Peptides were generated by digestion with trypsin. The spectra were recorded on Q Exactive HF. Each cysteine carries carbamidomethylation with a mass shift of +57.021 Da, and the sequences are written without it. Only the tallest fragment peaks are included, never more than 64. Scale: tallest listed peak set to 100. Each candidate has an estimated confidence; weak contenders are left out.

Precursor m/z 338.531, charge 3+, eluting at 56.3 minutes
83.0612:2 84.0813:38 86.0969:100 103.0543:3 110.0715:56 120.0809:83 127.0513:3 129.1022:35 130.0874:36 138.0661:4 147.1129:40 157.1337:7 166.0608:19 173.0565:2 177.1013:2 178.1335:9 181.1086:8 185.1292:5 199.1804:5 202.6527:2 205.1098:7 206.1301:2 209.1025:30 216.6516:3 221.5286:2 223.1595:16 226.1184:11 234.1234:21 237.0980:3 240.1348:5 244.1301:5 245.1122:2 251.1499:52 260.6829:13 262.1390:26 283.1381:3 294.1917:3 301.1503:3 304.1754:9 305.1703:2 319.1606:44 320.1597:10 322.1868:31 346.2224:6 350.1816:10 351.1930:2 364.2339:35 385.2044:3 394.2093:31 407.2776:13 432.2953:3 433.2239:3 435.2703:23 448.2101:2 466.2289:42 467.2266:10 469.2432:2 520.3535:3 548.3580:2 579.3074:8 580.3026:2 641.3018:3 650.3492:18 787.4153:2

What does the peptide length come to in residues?
Peptide length = 9 residues.

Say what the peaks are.
86.0969 imm. L/I | 120.0809 imm. F | 110.0715 imm. H | 251.1499 LH internal | 319.1606 y3 | 466.2289 y4 | 147.1129 y1 | 84.0813 imm. K-17 | 130.0874 y1-17 | 129.1022 y1-18 | 364.2339 b3 | 322.1868 LHA internal | 394.2093 y7^2 | 209.1025 HA internal | 262.1390 y2 | 435.2703 b4 | 650.3492 y6 | 407.2776 a4 | 579.3074 y5 | 181.1086 HA-28 internal | 157.1337 AI-28 internal | 346.2224 b3-18 | 199.1804 a2 | 244.1301 y2-18 | 185.1292 AI internal | 301.1503 y3-18 | 385.2044 y7-18^2 | 173.0565 GD internal | 245.1122 y2-17 | 548.3580 b5 | 787.4153 y7

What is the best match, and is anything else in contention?
- LLHAIFGDK, confident, 99%

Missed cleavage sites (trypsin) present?
Zero missed sites.

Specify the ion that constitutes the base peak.
It is imm. L/I at m/z 86.0969: the immonium ion of leucine or isoleucine.